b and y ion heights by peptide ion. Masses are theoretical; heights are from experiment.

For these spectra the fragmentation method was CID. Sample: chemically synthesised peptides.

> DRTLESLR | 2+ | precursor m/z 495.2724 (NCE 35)
175.119 <50> = y1+
272.135 <20> = b2+
375.235 <110> = y3+
437.759 <1000> = y7++
486.267 <230> = b4+
504.278 <30> = y4+
615.310 <100> = b5+
617.362 <40> = y5+
702.342 <30> = b6+
718.409 <90> = y6+
815.426 <80> = b7+

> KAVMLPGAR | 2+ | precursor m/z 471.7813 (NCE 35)
175.119 <70> = y1+
200.139 <100> = b2+
200.619 <20> = y4++
215.628 <20> = b4++
246.156 <10> = y2+
257.161 <10> = y5++
272.170 <20> = b5++
299.208 <110> = b3+
303.178 <90> = y3+
372.215 <20> = y7++
400.230 <770> = y4+
407.734 <20> = y8++
430.248 <150> = b4+
513.314 <450> = y5+
543.332 <310> = b5+
640.385 <70> = b6+
644.355 <740> = y6+
697.407 <10> = b7+
743.423 <840> = y7+
768.444 <50> = b8+
814.460 <1000> = y8+

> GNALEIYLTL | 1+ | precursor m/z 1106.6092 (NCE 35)
485.235 <10> = b5+
509.297 <20> = y4+
598.320 <150> = b6+
622.381 <40> = y5+
751.424 <20> = y6+
761.383 <170> = b7+
864.508 <20> = y7+
874.467 <560> = b8+
935.545 <20> = y8+
975.515 <1000> = b9+

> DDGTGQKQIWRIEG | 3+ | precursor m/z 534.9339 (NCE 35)
205.082 <10> = y2+
231.061 <110> = b2+
288.083 <20> = b3+
318.166 <30> = y3+
330.677 <80> = y5++
351.656 <20> = b7++
387.219 <70> = y6++
389.130 <130> = b4+
415.686 <160> = b8++
446.152 <30> = b5+
451.248 <20> = y7++
472.228 <400> = b9++
474.267 <120> = y4+
515.296 <120> = y8++
565.267 <80> = b10++
574.210 <20> = b6+
579.325 <60> = y9++
607.836 <540> = y10++
643.318 <60> = b11++
658.359 <140> = y11++
660.346 <670> = y5+
686.870 <1000> = y12++
699.860 <220> = b12++
702.305 <60> = b7+
744.384 <50> = y13++
764.381 <220> = b13++
773.430 <170> = y6+
830.364 <130> = b8+
901.489 <20> = y7+
943.448 <30> = b9+

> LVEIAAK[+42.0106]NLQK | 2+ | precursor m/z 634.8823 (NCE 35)
213.160 <170> = b2+
275.171 <200> = y2+
342.202 <400> = b3+
388.255 <120> = y3+
407.743 <20> = y7++
441.258 <10> = b8++
455.286 <310> = b4+
464.285 <20> = y8++
497.800 <130> = b9++
502.298 <720> = y4+
526.324 <500> = b5+
528.806 <330> = y9++
578.340 <20> = y10++
597.361 <410> = b6+
672.404 <610> = y5+
743.441 <1000> = y6+
767.466 <560> = b7+
814.478 <970> = y7+
881.509 <110> = b8+
927.562 <380> = y8+
994.593 <530> = b9+
1056.605 <400> = y9+
1122.652 <770> = b10+

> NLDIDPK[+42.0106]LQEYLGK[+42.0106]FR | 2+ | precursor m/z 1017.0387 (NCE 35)
322.187 <100> = y2+
343.161 <90> = b3+
456.245 <50> = b4+
492.293 <60> = y3+
549.314 <380> = y4+
571.272 <150> = b5+
662.398 <210> = y5+
731.906 <510> = y11++
789.420 <50> = y12++
825.462 <230> = y6+
838.430 <100> = b7+
845.962 <60> = y13++
903.475 <90> = y14++
951.515 <200> = b8+
954.504 <270> = y7+
960.017 <30> = y15++
1079.573 <110> = b9+
1082.563 <420> = y8+
1195.647 <220> = y9+
1208.616 <110> = b10+
1365.753 <30> = y10+
1371.679 <110> = b11+
1462.805 <1000> = y11+
1484.763 <210> = b12+
1541.785 <30> = b13+
1577.832 <470> = y12+
1690.916 <50> = y13+
1711.890 <160> = b14+
1805.943 <30> = y14+
1858.958 <40> = b15+

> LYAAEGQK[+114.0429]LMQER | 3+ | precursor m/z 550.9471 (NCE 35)
175.119 <10> = y1+
277.155 <90> = b2+
348.192 <40> = b3+
419.229 <20> = b4+
432.220 <30> = y3+
459.745 <30> = y6++
488.248 <30> = b8++
523.774 <50> = y7++
563.261 <60> = y4+
616.806 <40> = y9++
652.325 <140> = y10++
674.340 <10> = b11++
676.345 <50> = y5+
687.843 <1000> = y11++
733.352 <20> = b7+
769.375 <110> = y12++

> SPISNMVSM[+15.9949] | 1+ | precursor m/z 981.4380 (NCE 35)
298.176 <45> = b3+
352.154 <34> = y3+
385.208 <45> = b4+
483.194 <102> = y4+
499.251 <125> = b5+
597.237 <80> = y5+
630.292 <545> = b6+
684.269 <420> = y6+
729.360 <1000> = b7+
797.353 <114> = y7+
816.392 <625> = b8+
894.406 <68> = y8+